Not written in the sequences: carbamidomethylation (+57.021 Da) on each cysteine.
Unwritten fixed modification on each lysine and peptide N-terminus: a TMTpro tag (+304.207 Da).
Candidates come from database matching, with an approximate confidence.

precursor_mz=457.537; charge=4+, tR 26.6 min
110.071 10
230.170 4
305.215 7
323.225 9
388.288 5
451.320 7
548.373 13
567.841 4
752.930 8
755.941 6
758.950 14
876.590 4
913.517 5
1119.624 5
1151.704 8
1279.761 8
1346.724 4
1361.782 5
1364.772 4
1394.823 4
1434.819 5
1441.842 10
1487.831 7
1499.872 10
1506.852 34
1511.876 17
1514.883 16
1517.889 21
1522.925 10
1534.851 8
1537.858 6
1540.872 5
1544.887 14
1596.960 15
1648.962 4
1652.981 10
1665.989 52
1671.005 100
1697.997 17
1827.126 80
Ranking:
1) RKEEQPK | 0.90
PTMs: only the fixed ones; Calculated monoisotopic mass: 1826.1196 Da; Share of listed intensity explained: 23%; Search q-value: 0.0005; From protein: Family with sequence similarity 193, member A (Fam193a, D3ZIG8); Protein positions: 1115-1121; Precursor neutral mass: 1826.119 Da
Fragment assignments:
110.071 10 ?
230.170 4 ?
305.215 7 cleaved tag
323.225 9 ?
388.288 5 ?
451.320 7 y1
548.373 13 y2
567.841 4 b4-NH3²⁺
752.930 8 ?
755.941 6 ?
758.950 14 ?
876.590 4 b2-NH3
913.517 5 ?
1119.624 5 ?
1151.704 8 b4
1279.761 8 b5
1346.724 4 ?
1361.782 5 ?
1364.772 4 ?
1394.823 4 ?
1434.819 5 ?
1441.842 10 ?
1487.831 7 ?
1499.872 10 ?
1506.852 34 ?
1511.876 17 ?
1514.883 16 ?
1517.889 21 ?
1522.925 10 ?
1534.851 8 ?
1537.858 6 ?
1540.872 5 ?
1544.887 14 ?
1596.960 15 ?
1648.962 4 ?
1652.981 10 ?
1665.989 52 ?
1671.005 100 ?
1697.997 17 ?
1827.126 80 precursor

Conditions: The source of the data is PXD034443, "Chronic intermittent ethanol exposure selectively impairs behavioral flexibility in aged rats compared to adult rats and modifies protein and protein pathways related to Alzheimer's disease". The origin of the sample is Rattus norvegicus. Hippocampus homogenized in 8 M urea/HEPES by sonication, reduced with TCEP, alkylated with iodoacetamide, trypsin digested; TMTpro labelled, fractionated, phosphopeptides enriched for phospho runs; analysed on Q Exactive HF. Sample conditions: material: hippocampus; time: young adult (8 weeks old at start); tmt mix: ethanol gavage and water gavage rats; fraction: 8. enzyme=trypsin. Note that the instrument was Q Exactive HF.